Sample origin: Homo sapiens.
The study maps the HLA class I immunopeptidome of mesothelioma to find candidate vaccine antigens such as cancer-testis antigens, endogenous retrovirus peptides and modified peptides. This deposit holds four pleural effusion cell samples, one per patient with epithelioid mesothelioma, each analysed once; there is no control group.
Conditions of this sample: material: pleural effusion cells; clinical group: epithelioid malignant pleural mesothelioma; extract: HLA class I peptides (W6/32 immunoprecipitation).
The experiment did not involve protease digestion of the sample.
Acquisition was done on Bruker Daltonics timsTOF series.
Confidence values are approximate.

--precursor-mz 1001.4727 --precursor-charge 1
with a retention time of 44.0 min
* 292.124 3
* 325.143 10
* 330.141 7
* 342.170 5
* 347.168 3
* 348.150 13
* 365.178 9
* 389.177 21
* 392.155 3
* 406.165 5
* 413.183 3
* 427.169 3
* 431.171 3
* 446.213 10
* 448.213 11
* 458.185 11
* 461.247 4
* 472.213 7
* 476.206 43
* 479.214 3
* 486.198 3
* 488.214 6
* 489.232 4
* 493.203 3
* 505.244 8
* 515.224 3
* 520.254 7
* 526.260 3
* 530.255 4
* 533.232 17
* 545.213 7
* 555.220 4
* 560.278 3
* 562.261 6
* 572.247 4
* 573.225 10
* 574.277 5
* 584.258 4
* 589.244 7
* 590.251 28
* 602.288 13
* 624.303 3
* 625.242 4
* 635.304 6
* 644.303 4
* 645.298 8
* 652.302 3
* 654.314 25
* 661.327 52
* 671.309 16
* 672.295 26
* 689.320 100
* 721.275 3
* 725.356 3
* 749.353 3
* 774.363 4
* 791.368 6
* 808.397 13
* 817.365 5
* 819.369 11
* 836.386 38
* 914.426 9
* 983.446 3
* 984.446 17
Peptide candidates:
* SPYQGGVFF, probability 99%
Mods: none | Calculated monoisotopic mass: 1000.4654 Da | Matched intensity: 73% | Measured neutral mass: 1000.465 Da | Order not fixed by the main ion series: none
Peaks accounted for: int YQ = 292.124, int QGGV = 342.170, b3 = 348.150, int PYQ = 389.177, int YQGG = 406.165, a4 = 448.213, b4 = 476.206, b5-H2O = 515.224, y5 = 526.260, b5 = 533.232, a6 = 562.261, b6-H2O = 572.247, b6-NH3 = 573.225, b6 = 590.251, int PYQGGV = 602.288, y6 = 654.314, a7 = 661.327, b7-H2O = 671.309, b7-NH3 = 672.295, b7 = 689.320, a8 = 808.397, y7 = 817.365, b8-NH3 = 819.369, b8 = 836.386, y8 = 914.426, precursor-H2O = 983.446, precursor-NH3 = 984.446